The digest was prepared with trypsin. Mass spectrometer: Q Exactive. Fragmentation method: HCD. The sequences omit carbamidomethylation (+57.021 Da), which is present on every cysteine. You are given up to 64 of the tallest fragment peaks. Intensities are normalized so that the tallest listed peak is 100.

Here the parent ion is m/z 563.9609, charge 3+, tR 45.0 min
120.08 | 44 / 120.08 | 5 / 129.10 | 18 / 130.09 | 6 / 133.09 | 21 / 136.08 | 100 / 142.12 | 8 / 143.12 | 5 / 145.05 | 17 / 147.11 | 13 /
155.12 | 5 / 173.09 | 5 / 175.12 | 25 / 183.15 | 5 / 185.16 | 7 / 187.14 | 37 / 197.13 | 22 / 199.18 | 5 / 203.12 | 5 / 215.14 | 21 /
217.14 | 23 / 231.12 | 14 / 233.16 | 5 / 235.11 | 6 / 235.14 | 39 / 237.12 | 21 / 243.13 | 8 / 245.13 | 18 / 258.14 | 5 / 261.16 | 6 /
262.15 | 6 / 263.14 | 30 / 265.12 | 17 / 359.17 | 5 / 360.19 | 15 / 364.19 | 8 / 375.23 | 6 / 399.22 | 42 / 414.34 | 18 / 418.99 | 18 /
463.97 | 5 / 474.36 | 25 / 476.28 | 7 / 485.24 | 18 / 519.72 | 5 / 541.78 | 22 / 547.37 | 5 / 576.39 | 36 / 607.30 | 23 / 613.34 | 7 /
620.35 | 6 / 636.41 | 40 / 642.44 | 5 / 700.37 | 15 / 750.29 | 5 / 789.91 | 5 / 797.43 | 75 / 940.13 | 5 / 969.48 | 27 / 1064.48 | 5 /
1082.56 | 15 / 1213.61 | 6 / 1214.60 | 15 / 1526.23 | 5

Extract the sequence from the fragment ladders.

The precursor at m/z 563.9609, charge 3+, has a neutral mass of 1688.861 Da.

We read the y series from the C-terminus, starting from water plus a proton (19.018):
y1 175.12: +156.10 = R
y2 262.15: +87.03 = S
y3 375.23: +113.08 = L/I
y4 476.28: +101.05 = T
y5 613.34: +137.06 = H
y6 700.37: +87.03 = S
y7 797.43: +97.06 = P
y9 969.48: +172.05 = possibly D + G (order not shown)
y10 1082.56: +113.08 = L/I
y11 1213.61: +131.05 = M
Delta mass, final y ion to intact peptide (MH+): 476.26 = an unassigned stretch

Reading, N- to C-terminus: (476.26 Da)ML(172.05 Da)PSHTLSR (unresolved stretches are given as masses). Each L may be isoleucine.

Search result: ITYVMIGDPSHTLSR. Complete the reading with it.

Gap 476.26 -> ITYV (476.263)
Gap 172.05 -> GD (172.048)
The whole peptide comes to 1688.856 Da, against 1688.861 measured.

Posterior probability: 0.99
Ions assigned: 136.08 (imm(Y)), 797.43 (y7), 399.22 (y7^2), 235.14 (YV-CO internal), 187.14 (a2), 263.14 (YV internal), 969.48 (y9), 175.12 (y1), 607.30 (y11^2), 217.14 (MI-CO internal), 541.78 (y10^2), 197.13 (b2-H2O), 215.14 (b2), 237.12 (TY-CO internal), 245.13 (MI internal), 485.24 (y9^2), 265.12 (TY internal), 360.19 (b3-H2O), 1082.56 (y10), 700.37 (y6), 231.12 (VM internal), 364.19 (TYV internal), 613.34 (y5), 476.28 (y4), 262.15 (y2), 375.23 (y3), 1213.61 (y11), 203.12 (VM-CO internal)